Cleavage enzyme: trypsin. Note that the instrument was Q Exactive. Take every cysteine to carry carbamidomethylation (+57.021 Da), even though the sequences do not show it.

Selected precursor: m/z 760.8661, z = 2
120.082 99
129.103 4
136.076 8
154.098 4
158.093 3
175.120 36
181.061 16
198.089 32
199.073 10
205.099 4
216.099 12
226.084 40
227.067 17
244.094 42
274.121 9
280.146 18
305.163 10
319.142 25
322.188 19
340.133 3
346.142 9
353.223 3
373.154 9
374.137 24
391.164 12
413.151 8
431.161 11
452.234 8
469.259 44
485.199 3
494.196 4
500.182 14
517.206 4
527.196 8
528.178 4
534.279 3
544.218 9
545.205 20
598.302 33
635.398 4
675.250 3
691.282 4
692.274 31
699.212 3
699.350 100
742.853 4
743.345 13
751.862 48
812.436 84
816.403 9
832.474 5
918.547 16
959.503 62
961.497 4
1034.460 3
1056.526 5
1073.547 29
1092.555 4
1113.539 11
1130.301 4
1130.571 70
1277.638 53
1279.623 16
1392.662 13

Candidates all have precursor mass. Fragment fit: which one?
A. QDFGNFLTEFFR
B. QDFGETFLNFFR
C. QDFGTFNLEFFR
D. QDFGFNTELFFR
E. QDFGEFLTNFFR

Select A (QDFGNFLTEFFR). Matched b and y ion counts: 13 for A, 9 for B, 10 for C, 10 for D and 9 for E.

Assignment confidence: 0.99
Peak assignments: F immonium 120.082, y1-NH3 158.093, y1 175.120, internal FG 205.099, a2 216.099, b2-H2O 226.084, b2-NH3 227.067, b2 244.094, y2-NH3 305.163, internal FGN 319.142, y2 322.188, b3-H2O 373.154, b3-NH3 374.137, b3 391.164, b4-NH3 431.161, y3-NH3 452.234, y3 469.259, b5-H2O 544.218, b5-NH3 545.205, y4 598.302, b6-H2O 691.282, b6-NH3 692.274, y5 699.350, p-H2O^2 751.862, y6 812.436, y7 959.503, b9-H2O 1034.460, y8-NH3 1056.526, y8 1073.547, y9-NH3 1113.539, y9 1130.571, y10 1277.638, y11 1392.662